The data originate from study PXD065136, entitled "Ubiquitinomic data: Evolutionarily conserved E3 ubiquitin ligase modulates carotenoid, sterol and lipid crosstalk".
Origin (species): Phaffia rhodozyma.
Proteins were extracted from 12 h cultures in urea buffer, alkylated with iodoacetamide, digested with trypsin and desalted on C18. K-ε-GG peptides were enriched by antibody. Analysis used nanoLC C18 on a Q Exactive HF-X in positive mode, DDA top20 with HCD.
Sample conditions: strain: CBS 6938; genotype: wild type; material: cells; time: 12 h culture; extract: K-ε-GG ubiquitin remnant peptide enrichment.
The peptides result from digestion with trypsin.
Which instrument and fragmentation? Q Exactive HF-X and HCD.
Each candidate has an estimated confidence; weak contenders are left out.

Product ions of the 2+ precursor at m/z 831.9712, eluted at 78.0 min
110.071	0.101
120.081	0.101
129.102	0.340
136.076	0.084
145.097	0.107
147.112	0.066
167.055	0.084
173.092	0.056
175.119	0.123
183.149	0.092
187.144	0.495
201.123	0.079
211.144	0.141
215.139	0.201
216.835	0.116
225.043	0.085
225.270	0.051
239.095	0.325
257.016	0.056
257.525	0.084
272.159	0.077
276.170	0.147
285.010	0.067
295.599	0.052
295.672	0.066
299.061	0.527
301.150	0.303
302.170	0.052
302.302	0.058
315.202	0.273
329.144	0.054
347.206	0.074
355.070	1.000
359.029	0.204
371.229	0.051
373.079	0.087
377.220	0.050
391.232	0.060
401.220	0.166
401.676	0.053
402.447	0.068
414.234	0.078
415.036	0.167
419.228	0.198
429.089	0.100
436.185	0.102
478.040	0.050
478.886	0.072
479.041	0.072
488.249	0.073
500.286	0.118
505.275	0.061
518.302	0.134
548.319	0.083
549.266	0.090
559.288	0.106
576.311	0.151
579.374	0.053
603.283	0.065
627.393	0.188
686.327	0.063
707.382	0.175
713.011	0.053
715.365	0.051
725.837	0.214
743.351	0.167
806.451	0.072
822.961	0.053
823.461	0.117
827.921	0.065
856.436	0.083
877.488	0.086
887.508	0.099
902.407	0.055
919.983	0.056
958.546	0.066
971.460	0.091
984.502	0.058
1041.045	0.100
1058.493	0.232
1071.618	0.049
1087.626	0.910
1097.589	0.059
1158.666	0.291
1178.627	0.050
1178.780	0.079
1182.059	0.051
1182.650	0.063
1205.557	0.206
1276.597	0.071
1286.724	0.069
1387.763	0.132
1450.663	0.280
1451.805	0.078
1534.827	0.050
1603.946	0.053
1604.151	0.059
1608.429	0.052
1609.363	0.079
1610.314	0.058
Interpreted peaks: y(1) +R = 175.119; y(3) +AT = 347.206; y(7) = 707.382; y(8) +V = 806.451; y(9) +A = 877.488; y(11) +PL = 1087.626; y(12) +A = 1158.666; y(13) +Q = 1286.724; y(15) +FT = 1534.827; b(2) +KF = 276.170; b(3) +T = 377.220; b(4) +Q = 505.275; b(5) +A = 576.311; b(14) = 1387.763; b(4)-NH3 = 488.249; b(5)-NH3 = 559.288; a(5) = 548.319; parent-H2O^2 = 822.961; parent-NH3^2 = 823.461; VAT internal = 272.159; TQA internal = 301.150; immonium F = 120.081
Call: KFTQAPLAVGFGVATR
Probability correct: 99%
Not ruled out: none
Calculated monoisotopic mass: 1661.9253 Da; Precursor error: +1.5 ppm; Intensity explained: 26%; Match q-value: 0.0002; Protein match: Tryptophan synthase (A0A0F7SQ36); Position in protein: 172-187; Measured neutral mass: 1661.928 Da; Order not fixed by the main ion series: P6-L7, G10-V13
Another precursor seems to contribute: TISSAFSDIGHLC[Carbamidomethyl]EK, charge 2, m/z 832.90; its peaks: y(1) = 147.112; b(2) = 215.139; b(3) = 302.170; y(3) = 436.185; y(4) = 549.266; y(5) = 686.327; y(6) = 743.351; y(7) = 856.436; y(8) = 971.460; y(9) = 1058.493; y(10) = 1205.557; y(11) = 1276.597; y(13) = 1450.663